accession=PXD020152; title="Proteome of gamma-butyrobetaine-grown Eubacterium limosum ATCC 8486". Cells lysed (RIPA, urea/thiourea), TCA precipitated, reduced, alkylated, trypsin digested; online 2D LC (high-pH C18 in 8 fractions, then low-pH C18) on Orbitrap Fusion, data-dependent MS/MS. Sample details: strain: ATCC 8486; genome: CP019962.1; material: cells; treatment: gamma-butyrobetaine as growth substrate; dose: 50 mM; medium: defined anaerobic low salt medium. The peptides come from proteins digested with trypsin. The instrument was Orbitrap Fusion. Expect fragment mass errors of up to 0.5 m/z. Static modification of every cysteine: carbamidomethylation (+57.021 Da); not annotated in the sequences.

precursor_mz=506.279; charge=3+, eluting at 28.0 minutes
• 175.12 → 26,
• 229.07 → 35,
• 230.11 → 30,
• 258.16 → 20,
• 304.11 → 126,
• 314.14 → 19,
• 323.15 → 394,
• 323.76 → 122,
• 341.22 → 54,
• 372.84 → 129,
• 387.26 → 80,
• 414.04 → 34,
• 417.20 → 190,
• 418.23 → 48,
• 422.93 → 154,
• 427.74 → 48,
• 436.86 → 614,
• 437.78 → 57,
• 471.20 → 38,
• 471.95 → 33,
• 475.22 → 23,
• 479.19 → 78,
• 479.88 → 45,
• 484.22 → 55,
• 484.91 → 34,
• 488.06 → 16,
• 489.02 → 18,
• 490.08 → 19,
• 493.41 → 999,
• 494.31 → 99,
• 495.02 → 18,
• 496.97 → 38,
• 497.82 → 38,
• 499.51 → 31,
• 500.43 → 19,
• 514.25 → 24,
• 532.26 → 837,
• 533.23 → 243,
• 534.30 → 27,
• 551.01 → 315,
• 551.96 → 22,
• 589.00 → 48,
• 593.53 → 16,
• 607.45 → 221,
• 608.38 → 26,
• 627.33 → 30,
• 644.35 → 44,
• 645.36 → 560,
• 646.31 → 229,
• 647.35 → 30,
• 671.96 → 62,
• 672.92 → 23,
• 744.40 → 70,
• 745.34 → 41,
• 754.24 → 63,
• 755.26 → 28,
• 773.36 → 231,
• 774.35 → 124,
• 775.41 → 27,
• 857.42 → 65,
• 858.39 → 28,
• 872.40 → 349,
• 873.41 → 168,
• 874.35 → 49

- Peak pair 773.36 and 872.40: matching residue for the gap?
  The separation is 99.04, consistent with valine (V) at residue mass 99.07.

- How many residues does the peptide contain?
  Residue count: 13.

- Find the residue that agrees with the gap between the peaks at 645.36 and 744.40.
  They sit 99.04 apart, and that matches valine (V) (residue mass 99.07).

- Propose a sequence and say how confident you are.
  KVITSDEVLDLER
Posterior probability: 99%
Runners-up: -

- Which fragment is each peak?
  - y1 +R, 175.12
- y2 +E, 304.11
- y3 +L, 417.20
- y4 +D, 532.26
- y5 +L, 645.36
- y6 +V, 744.40
- y6^2, 372.84
- b3 +KVI, 341.22
- b6 +TSD, 644.35
- b7 +E, 773.36
- b7^2, 387.26
- b8 +V, 872.40
- b8^2, 436.86
- b9^2 +L, 493.41
- b10^2 +D, 551.01
- b11^2 +L, 607.45
- b12^2 +E, 671.96
- y4-H2O, 514.25
- b6^2 or y5^2, 323.15
- y3 M+1, 418.23
- y4 M+1, 533.23
- y5 M+1, 646.31
- y6 M+1, 745.34
- b7 M+1, 774.35

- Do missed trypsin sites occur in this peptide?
  1, after K1.

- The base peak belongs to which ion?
  The peak at m/z 493.41 is b9^2: the first 9 residues (KVITSDEVL), charge 2+.